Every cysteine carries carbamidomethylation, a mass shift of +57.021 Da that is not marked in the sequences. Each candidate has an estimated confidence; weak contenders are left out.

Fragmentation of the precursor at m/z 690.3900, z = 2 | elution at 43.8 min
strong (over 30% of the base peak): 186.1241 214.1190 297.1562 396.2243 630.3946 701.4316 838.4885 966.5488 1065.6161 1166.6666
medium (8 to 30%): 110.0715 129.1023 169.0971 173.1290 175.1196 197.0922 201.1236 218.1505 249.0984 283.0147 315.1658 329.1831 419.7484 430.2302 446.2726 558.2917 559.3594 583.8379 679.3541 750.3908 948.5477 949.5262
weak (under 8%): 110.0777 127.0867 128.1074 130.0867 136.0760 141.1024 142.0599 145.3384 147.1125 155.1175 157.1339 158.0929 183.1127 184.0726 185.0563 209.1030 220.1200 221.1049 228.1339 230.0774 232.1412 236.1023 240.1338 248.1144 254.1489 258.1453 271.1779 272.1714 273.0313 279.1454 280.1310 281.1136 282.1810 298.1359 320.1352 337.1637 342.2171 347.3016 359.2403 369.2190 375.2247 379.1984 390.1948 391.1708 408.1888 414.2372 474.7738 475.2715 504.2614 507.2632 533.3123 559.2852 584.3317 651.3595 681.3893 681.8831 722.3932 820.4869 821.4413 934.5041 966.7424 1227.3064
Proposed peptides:
  NVTVQHAALSALR, 99%
Calculated monoisotopic mass: 1378.7681 Da
Cleavages seen: 10 of 12
Protein: Rap1 GTPase-GDP dissociation stimulator 1 (RAP1GDS1, P52306)
Organism: Homo sapiens
Order not fixed by the main ion series: N1-V2, A11-L12
What each peak is: 110.0715 (immonium H), 158.0929 (y1-17), 173.1290 (int VT-28), 175.1196 (y1), 183.1127 (int VT-18), 186.1241 (a2), 197.0922 (b2-17), 201.1236 (int VT), 209.1030 (int HA), 214.1190 (b2), 228.1339 (int VQ), 271.1779 (y2-17), 297.1562 (b3-18), 315.1658 (b3), 329.1831 (int TVQ), 337.1637 (int QHA), 342.2171 (y3-17), 359.2403 (y3), 396.2243 (b4-18), 414.2372 (b4), 419.7484 (y8(2+)), 446.2726 (y4), 474.7738 (y9-18(2+)), 475.2715 (y9-18(2+) 13C), 533.3123 (y10(2+)), 559.3594 (y5), 583.8379 (y11(2+)), 630.3946 (y6), 651.3595 (a6), 679.3541 (b6), 681.3893 (precursor-18(2+)), 681.8831 (precursor-17(2+)), 701.4316 (y7), 722.3932 (a7), 750.3908 (b7), 820.4869 (y8-18), 838.4885 (y8), 934.5041 (b9), 948.5477 (y9-18), 949.5262 (y9-17), 966.5488 (y9), 1065.6161 (y10), 1166.6666 (y11)

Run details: The sample under study is from Homo sapiens. Precursor fragmentation: HCD.